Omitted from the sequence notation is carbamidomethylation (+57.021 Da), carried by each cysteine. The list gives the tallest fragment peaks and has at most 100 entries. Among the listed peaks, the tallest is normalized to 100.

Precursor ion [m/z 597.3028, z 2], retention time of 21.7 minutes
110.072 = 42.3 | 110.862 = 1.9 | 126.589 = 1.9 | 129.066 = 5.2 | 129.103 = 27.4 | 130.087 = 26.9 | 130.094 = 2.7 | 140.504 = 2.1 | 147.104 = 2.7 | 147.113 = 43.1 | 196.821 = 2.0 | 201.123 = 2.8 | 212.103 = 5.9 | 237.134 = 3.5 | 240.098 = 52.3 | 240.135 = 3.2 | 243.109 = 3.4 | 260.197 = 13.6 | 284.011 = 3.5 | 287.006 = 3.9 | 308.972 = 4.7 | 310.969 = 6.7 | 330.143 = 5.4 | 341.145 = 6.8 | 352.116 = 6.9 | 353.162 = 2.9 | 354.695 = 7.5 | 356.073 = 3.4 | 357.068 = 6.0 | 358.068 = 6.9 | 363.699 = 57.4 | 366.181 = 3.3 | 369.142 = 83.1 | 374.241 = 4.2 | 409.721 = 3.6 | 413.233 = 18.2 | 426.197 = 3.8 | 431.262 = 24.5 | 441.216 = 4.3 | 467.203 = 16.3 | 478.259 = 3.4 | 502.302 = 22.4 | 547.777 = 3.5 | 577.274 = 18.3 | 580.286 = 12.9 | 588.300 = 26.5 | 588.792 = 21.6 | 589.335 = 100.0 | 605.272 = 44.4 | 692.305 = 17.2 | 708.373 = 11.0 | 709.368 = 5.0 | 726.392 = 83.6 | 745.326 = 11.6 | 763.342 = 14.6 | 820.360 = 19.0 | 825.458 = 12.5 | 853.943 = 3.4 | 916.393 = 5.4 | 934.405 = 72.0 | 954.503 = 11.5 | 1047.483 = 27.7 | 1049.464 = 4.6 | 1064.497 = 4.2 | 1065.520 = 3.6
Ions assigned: {"147.113": "y1", "260.197": "y2", "374.241": "y3", "431.262": "y4", "502.302": "y5", "589.335": "y6", "726.392": "y7", "363.699": "y7²⁺", "825.458": "y8", "413.233": "y8²⁺", "954.503": "y9", "240.098": "b2", "369.142": "b3", "605.272": "b5", "692.305": "b6", "763.342": "b7", "820.360": "b8", "934.405": "b9", "1047.483": "b10", "129.103": "y1-H2O", "130.087": "y1-NH3", "709.368": "y7-NH3", "354.695": "y7-H2O²⁺", "352.116": "b3-NH3", "745.326": "b7-H2O", "916.393": "b9-H2O", "212.103": "a2", "341.145": "a3", "577.274": "a5", "588.300": "precursor-H2O²⁺", "588.792": "precursor-NH3²⁺", "129.066": "int AG", "237.134": "int VH", "243.109": "int AGN", "330.143": "int SAGN", "366.181": "int EVH", "110.072": "Imm-H"}
Interpretation: [-17.0265]-QQEVHSAGNIK, high
Theoretical neutral mass: 1192.5836 Da
Precursor mass error: +6.2 ppm
Intensity explained: 88%
From protein: Zinc finger protein 23 (ZNF23, P17027)
Order not fixed by the main ion series: Q1-Q2

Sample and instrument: Sample organism: Homo sapiens. The proteins underwent trypsin digestion. Which fragmentation method? HCD.